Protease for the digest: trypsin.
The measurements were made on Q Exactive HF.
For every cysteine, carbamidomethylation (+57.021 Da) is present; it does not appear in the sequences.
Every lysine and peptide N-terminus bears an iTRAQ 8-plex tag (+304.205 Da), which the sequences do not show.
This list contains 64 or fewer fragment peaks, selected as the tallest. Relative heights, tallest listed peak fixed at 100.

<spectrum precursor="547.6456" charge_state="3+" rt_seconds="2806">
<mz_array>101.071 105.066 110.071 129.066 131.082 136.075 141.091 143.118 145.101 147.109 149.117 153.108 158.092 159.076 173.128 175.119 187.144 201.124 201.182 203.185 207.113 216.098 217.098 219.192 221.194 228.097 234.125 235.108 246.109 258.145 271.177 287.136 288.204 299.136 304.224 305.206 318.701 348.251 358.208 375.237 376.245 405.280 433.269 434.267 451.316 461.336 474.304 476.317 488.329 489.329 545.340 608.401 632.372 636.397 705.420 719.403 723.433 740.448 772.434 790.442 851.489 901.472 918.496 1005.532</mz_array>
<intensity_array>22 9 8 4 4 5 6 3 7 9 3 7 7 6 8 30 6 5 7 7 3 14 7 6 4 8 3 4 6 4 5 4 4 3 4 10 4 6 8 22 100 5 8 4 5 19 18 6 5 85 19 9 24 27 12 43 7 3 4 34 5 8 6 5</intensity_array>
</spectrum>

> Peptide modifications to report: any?
No, none to report.

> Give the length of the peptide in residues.
Residue count: 13.

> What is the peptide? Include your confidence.
1. ALFSQASSAVSLR	high, 99%

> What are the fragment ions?
175.119 (y1), 288.204 (y2), 375.237 (y3), 474.304 (y4), 545.340 (y5), 632.372 (y6), 719.403 (y7), 790.442 (y8), 918.496 (y9), 1005.532 (y10), 376.245 (b1), 489.329 (b2), 636.397 (b3), 723.433 (b4), 851.489 (b5), 158.092 (y1-NH3), 271.177 (y2-NH3), 358.208 (y3-NH3), 772.434 (y8-H2O), 901.472 (y9-NH3), 705.420 (b4-H2O), 348.251 (a1), 461.336 (a2), 608.401 (a3), 131.082 (internal AS-CO), 159.076 (internal AS), 173.128 (internal SL-CO), 201.124 (internal SL), 207.113 (internal FS-CO), 216.098 (internal SQ), 217.098 (internal FS-H2O), 228.097 (internal ASS-H2O), 235.108 (internal FS), 246.109 (internal ASS), 258.145 (internal SAV), 287.136 (internal SQA), 101.071 (Imm-Q)

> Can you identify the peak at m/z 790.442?
The signal at m/z 790.442 corresponds to y8, namely the last 8 residues (ASSAVSLR), charge 1+.

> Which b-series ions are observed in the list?
b1, b2, b3, b4 and b5.